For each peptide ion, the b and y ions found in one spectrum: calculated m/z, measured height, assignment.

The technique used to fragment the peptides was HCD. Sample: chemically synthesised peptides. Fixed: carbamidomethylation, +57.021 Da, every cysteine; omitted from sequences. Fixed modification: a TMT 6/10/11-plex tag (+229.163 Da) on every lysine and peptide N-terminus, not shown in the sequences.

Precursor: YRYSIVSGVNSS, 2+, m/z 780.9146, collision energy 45
106.050:3054 y1, 193.082:6664 y2, 307.125:833 y3, 393.234:8053 b1,
506.295:7220 b6++, 549.335:6108 b2, 549.811:8609 b7++, 578.322:9999 b8++,
627.856:1111 b9++, 684.877:833 b10++, 712.398:1111 b3, 799.430:5830 b4,
912.514:5552 b5, 1011.582:1666 b6, 1098.615:2500 b7, 1155.636:5830 b8

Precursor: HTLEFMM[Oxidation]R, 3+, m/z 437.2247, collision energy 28
175.119:1500 y1, 184.118:1100 b1++, 227.101:300 y3++, 234.642:4299 b2++,
291.184:1899 b3++, 300.635:1000 y4++, 322.154:1600 y2, 355.705:4799 b4++,
367.229:7201 b1, 429.240:1200 b5++, 453.195:3401 y3, 468.277:9999 b2,
581.361:1999 b3, 600.263:6098 y4, 710.403:2400 b4, 729.306:6498 y5,
842.390:500 y6, 857.472:400 b5

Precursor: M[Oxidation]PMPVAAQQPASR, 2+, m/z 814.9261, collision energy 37
175.119:2433 y1, 262.151:270 y2, 377.206:2973 b1, 379.201:135 y7++,
430.241:1756 y4, 512.780:540 y10++, 558.299:540 y5, 578.301:270 y11++,
605.299:676 b3, 686.358:405 y6, 757.395:810 y7, 801.420:405 b5,
828.432:1621 y8, 872.457:270 b6, 927.501:405 y9, 943.494:270 b7,
1024.553:5268 y10, 1071.553:135 b8, 1155.594:676 y11, 1252.647:9999 y12,
1454.733:270 b12

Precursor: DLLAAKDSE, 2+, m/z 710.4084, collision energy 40
345.197:9999 b1, 458.281:5800 b2, 535.852:600 b6++, 571.365:5000 b3,
593.366:3300 b7++, 636.882:200 b8++, 642.402:4299 b4, 707.377:1700 y4,
713.440:2199 b5, 778.414:1999 y5, 849.452:1999 y6, 962.536:1000 y7,
1075.620:900 y8

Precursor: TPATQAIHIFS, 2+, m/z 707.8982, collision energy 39
253.118:400 y2, 331.218:3200 b1, 499.308:1500 b3, 503.261:600 y4,
525.301:6498 b8++, 581.843:800 b9++, 600.355:1100 b4, 655.377:100 b10++,
728.414:2900 b5, 799.451:9999 b6, 912.535:8900 b7, 1049.594:200 b8

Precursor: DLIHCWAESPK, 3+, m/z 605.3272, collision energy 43
237.168:500 y2++, 345.197:4899 b1, 354.716:3401 b4++, 376.276:3501 y1,
434.731:1600 b5++, 458.281:8900 b2, 473.328:6498 y2, 560.361:1899 y3,
571.365:9999 b3, 689.403:1000 y4, 708.424:1600 b4, 760.440:1000 y5,
868.455:200 b5, 946.520:200 y6

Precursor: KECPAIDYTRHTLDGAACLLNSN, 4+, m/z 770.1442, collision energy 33
133.061:1950 y1, 220.093:2073 y2, 334.136:975 y3, 358.739:732 b2++,
438.754:975 b3++, 522.799:1097 b5++, 579.341:975 b6++, 636.855:2561 b7++,
644.345:488 b12+++, 682.040:854 b13+++, 718.386:610 b8++, 720.382:4389 b14+++,
739.389:1950 b15+++, 763.068:6098 b16+++, 786.747:9999 b17+++, 840.091:9267 b18+++,
877.786:2195 b19+++, 915.490:854 b11++, 953.495:610 b21+++, 1080.070:732 b14++,
1144.099:732 b16++, 1179.617:1341 b17++

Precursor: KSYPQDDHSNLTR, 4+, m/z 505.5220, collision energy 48
175.119:6445 y1, 276.167:1777 y2, 294.218:1777 b1++, 337.734:6220 b2++,
364.196:666 y6++, 389.251:1555 y3, 419.265:9330 b3++, 467.792:444 b4++,
477.254:444 b8+++, 503.294:3554 y4, 531.821:1555 b5++, 587.428:1111 b1,
589.335:3554 b6++, 590.326:9999 y5, 646.848:3776 b7++, 674.460:666 b2,
727.385:1999 y6, 837.523:889 b3, 842.411:444 y7, 957.438:444 y8

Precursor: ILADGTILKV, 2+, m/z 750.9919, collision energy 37
343.254:9999 b1, 456.338:5497 b2, 475.344:4399 y2, 527.375:3000 b3,
579.868:500 y9++, 588.428:3999 y3, 642.402:8598 b4, 692.452:4499 b9++,
699.424:1000 b5, 800.472:3200 b6, 802.560:700 y5, 859.581:6298 y6,
913.556:2900 b7, 974.608:2400 y7, 1026.640:1999 b8, 1045.646:3100 y8,
1158.729:4299 y9

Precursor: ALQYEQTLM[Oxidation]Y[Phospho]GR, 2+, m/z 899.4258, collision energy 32
175.119:2800 y1, 232.140:1700 y2, 301.207:9999 b1, 414.291:7797 b2,
475.170:1800 y3, 542.350:7797 b3, 622.206:800 y4, 705.413:3000 b4,
735.290:800 y5, 834.456:5600 b5, 836.337:900 y6, 962.514:2600 b6,
964.396:200 y7, 1063.562:2500 b7, 1093.438:500 y8, 1176.646:1999 b8,
1256.502:1300 y9, 1323.682:400 b9, 1384.560:200 y10, 1497.644:1000 y11,
1566.711:200 b10, 1623.733:500 b11